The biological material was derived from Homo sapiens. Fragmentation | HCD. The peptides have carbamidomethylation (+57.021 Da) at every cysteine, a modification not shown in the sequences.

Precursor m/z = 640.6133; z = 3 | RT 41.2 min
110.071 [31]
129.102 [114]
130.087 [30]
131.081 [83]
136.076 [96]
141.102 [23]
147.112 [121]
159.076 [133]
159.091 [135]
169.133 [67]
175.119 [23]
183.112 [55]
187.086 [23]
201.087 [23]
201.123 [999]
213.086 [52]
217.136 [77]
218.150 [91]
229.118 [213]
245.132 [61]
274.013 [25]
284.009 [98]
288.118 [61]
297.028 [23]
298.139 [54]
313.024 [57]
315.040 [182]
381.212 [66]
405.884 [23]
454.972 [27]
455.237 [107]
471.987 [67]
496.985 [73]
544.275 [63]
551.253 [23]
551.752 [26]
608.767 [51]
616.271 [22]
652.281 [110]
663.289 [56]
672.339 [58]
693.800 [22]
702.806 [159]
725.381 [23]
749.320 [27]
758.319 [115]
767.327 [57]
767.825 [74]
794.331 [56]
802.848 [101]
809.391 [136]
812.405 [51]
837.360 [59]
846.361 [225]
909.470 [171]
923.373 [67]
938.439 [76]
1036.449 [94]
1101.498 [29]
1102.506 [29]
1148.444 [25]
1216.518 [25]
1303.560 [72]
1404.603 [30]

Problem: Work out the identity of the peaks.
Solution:
- 147.11: y1+ +K
- 218.15: y2+ +A
- 381.21: y3+ +Y
- 544.28: y4+ +Y
- 672.34: y5+ +Q
- 809.39: y6+ +H
- 938.44: y7+ +E
- 1101.50: y8+ +Y
- 551.25: y8++
- 1216.52: y9+ +D
- 608.77: y9++
- 1303.56: y10+ +S
- 652.28: y10++
- 1404.60: y11+ +T
- 702.81: y11++
- 767.33: y12++ +E
- 802.85: y13++ +A
- 846.36: y14++ +S
- 229.12: b2+ +DL
- 129.10: y1-H2O+
- 130.09: y1-NH3+
- 693.80: y11-H2O++
- 758.32: y12-H2O++
- 794.33: y13-NH3++
- 837.36: y14-H2O++
- 298.14: b3-H2O+
- 201.12: a2+
- 131.08: int. SA-CO
- 159.08: int. SA
- 201.09: int. AE
- 288.12: int. SAE
- 110.07: H immonium
- 136.08: Y immonium
- 551.75: y8++ isotope
- 767.83: y12++ isotope
- 1102.51: y8+ isotope

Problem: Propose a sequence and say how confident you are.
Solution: DLSAETSDYEHQYYAK
Match confidence: high
Not ruled out: none in contention